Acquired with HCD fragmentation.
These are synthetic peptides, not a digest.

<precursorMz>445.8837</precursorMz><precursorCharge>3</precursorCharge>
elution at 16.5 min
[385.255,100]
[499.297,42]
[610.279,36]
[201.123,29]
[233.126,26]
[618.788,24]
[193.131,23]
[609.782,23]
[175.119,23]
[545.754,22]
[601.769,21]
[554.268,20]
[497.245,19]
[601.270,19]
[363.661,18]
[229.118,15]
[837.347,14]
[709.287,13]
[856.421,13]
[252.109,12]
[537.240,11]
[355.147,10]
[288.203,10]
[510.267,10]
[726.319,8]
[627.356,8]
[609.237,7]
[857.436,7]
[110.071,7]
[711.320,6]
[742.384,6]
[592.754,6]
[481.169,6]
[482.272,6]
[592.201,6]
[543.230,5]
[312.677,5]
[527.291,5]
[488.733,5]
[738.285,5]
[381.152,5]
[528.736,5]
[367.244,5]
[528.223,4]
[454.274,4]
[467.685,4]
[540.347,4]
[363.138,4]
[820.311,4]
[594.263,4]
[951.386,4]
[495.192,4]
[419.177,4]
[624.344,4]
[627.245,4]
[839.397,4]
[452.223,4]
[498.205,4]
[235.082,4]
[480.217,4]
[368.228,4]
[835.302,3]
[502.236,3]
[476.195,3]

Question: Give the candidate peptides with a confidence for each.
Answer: VENHNDQNPLR
P(correct): 99%
Close rivals: none in contention

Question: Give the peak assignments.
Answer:
mz,ion
385.255,y3
499.297,y4
610.279,y10-NH3²⁺
201.123,a2
618.788,y10²⁺
193.131,y3²⁺
609.782,y10-H2O²⁺
175.119,y1
545.754,y9-NH3²⁺
554.268,y9²⁺
497.245,y8²⁺
229.118,b2
837.347,b7
709.287,b6
856.421,y7
252.109,int. NH
355.147,b6²⁺
288.203,y2
627.356,y5
110.071,imm(H)
742.384,y6
482.272,y4-NH3
488.733,y8-NH3²⁺
381.152,int. ENH
367.244,y3-H2O
467.685,b8-NH3²⁺
363.138,int. ENH-H2O
594.263,b5
951.386,b8
495.192,int. ENHN
419.177,b7²⁺
839.397,y7-NH3
452.223,a4
480.217,b4
368.228,y3-NH3
476.195,b8²⁺

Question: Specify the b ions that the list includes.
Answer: b2, b4, b5, b6, b7 and b8.

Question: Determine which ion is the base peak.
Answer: At m/z 385.255: y3, corresponding to the last 3 residues (PLR), charge 1+.

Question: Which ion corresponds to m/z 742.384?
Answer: Ion: y6. m/z: 742.384. Corresponds to the last 6 residues (DQNPLR), charge 1+.

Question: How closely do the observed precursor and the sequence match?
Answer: m/z calculated: 445.8849. Resulting error: -2.6 ppm.